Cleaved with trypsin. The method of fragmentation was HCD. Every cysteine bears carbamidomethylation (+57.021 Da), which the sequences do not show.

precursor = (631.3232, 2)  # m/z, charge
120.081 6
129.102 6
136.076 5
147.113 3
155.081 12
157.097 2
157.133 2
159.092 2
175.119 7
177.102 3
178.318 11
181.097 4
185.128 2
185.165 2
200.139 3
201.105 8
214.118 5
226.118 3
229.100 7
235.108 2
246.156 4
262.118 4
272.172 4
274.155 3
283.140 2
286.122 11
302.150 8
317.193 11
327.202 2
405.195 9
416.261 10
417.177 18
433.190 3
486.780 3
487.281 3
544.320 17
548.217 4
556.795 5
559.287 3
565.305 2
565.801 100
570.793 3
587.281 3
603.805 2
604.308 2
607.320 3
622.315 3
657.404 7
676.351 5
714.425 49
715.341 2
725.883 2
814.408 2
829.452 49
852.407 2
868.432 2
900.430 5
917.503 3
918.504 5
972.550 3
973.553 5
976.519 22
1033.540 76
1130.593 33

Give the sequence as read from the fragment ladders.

The precursor's neutral mass is 1260.632 Da, given m/z 631.3232 and charge 2+.

y ions in order from the C-terminus, measured from water plus a proton (19.018):
y1 175.119: +156.101 = R
y2 246.156: +71.037 = A
y3 317.193: +71.037 = A
y4 416.261: +99.068 = V
y5 544.320: +128.059 = Q
y6 657.404: +113.084 = L/I
y7 714.425: +57.021 = G
y8 829.452: +115.027 = D
y9 976.519: +147.067 = F
y10 1033.540: +57.021 = G
y11 1130.593: +97.053 = P
From the last y ion to the whole peptide (MH+): 131.05 = M

In the b series, reading runs from the N-terminus and begins at a proton (1.007):
b2 229.100: +228.093 = a gap consistent with D + L/I, or E + V, or M + P, or N + N
b3 286.122: +57.022 = G
b4 433.190: +147.068 = F
b5 548.217: +115.027 = D

Spectrum assigned to MPGFDGLQVAAR (calc. 1260.628 Da). The masses do not tell L from I, so that choice is not read from the ladders.

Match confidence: near certain
Peaks accounted for: 565.80 y11 2+; 1033.54 y10; 714.43 y7; 829.45 y8; 1130.59 y11; 976.52 y9; 417.18 internal-PGFD; 544.32 y5; 155.08 internal-PG; 286.12 b3; 317.19 y3; 416.26 y4; 405.20 a4; 201.11 a2; 302.15 internal-PGF; 175.12 y1; 657.40 y6; 229.10 b2; 120.08 Imm-F; 556.80 y11-H2O 2+; 548.22 b5; 246.16 y2; 587.28 internal-PGFDGL; 622.32 precursor-H2O 2+; 433.19 b4